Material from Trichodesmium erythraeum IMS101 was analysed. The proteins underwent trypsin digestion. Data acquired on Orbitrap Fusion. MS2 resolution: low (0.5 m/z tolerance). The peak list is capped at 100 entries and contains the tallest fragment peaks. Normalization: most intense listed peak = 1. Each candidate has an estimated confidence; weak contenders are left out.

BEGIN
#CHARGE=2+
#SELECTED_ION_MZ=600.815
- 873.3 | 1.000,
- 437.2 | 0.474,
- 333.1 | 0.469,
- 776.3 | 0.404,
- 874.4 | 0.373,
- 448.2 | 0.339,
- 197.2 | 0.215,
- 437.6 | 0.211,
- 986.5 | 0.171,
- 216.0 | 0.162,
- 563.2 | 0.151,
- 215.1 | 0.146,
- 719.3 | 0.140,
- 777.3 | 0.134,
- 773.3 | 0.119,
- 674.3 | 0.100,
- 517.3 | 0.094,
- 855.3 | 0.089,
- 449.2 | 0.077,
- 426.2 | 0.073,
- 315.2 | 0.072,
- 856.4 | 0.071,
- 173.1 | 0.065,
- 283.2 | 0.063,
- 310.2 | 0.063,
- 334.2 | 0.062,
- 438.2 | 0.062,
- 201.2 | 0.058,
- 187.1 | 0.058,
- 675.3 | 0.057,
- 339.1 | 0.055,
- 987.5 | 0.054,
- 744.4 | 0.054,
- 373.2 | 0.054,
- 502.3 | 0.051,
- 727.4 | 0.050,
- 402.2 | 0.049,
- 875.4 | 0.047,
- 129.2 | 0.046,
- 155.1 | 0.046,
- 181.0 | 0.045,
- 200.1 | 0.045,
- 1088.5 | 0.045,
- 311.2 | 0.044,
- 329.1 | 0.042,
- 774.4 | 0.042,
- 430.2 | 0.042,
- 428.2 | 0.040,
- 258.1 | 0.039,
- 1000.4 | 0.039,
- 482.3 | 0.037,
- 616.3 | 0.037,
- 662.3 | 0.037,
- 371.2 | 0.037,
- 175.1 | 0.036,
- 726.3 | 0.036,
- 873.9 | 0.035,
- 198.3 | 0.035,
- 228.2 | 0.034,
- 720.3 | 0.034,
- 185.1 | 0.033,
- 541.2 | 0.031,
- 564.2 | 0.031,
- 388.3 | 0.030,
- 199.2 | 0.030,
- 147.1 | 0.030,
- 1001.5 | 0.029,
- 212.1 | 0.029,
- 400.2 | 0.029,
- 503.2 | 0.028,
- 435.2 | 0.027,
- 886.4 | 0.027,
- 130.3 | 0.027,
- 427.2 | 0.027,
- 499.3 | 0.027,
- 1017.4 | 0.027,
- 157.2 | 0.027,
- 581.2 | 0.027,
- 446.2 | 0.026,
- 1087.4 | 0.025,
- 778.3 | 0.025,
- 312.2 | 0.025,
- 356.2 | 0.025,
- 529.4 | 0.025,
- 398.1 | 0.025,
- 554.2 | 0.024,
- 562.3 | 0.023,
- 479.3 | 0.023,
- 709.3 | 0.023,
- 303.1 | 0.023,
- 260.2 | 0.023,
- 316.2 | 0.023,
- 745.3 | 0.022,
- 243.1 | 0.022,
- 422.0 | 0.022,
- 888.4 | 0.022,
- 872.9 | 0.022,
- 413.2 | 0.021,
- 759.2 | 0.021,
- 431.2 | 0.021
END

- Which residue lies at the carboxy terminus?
  K, that is, lysine.

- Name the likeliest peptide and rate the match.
  1. VDINNQEIQK [99%]

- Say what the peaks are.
  y1 147.1
a2 187.1
b2-18 197.2
b2 215.1
b3-18 310.2
y3 388.3
y7(2+) 437.2
y4 517.3
y7-18 855.3
y7 873.3
y8 986.5
y8 M+1 987.5

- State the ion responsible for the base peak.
  At m/z 873.3: y7, corresponding to the last 7 residues (NNQEIQK), charge 1+.

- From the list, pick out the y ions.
  y1, y3, y4, y7 and y8.

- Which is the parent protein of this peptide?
  MotA/TolQ/ExbB proton channel domain-containing protein (Tery_1706, Q114V3), residues 465 to 474.